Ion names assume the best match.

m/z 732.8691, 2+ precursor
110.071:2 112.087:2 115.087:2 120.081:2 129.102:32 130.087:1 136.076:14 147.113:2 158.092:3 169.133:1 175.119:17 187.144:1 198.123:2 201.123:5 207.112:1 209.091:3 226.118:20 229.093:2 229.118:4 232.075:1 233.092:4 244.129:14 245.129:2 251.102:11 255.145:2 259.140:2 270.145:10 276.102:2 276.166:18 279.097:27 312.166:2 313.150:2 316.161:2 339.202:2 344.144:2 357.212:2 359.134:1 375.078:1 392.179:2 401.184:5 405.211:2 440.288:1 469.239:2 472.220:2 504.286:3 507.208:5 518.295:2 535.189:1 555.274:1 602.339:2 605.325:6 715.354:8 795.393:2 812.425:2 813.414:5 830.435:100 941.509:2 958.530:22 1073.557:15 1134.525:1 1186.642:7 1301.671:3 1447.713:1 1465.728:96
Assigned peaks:
mz,ion
175.119,y1
276.166,y2
405.211,y3
518.295,y4
605.325,y5
830.435,y7
958.530,y8
1073.557,y9
1186.642,y10
1301.671,y11
279.097,b2
392.179,b3
507.208,b4
158.092,y1-NH3
259.140,y2-NH3
812.425,y7-H2O
813.414,y7-NH3
941.509,y8-NH3
251.102,a2
198.123,internal PQ-CO
201.123,internal SL
226.118,internal PQ
229.118,internal DI
244.129,internal DK
313.150,internal PQS
344.144,internal DID
357.212,internal IDK
469.239,internal DKPQ
555.274,internal PQSLE
112.087,Imm-R-NH3
136.076,Imm-Y
Potential peptides:
  YDIDKPQSLETR [0.99]
Mods: none; Theoretical neutral mass: 1463.7256 Da; Matched intensity: 61%; Backbone bonds with an ion: 10 of 11

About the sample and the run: The study's record names Spodoptera frugiperda and Trichoplusia ni. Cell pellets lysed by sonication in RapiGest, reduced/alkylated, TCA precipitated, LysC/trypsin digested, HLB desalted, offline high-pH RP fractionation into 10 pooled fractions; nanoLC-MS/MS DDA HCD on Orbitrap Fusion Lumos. Recorded for this sample: strain: Sf21; material: cells; extract: tryptic peptides, high pH reversed-phase prefractionated; method: MaxQuant Andromeda peak list, HCD FTMS. Protease: trypsin. These are deconvoluted peaks, so an ion of higher charge, the precursor included, can appear at its 1+ m/z.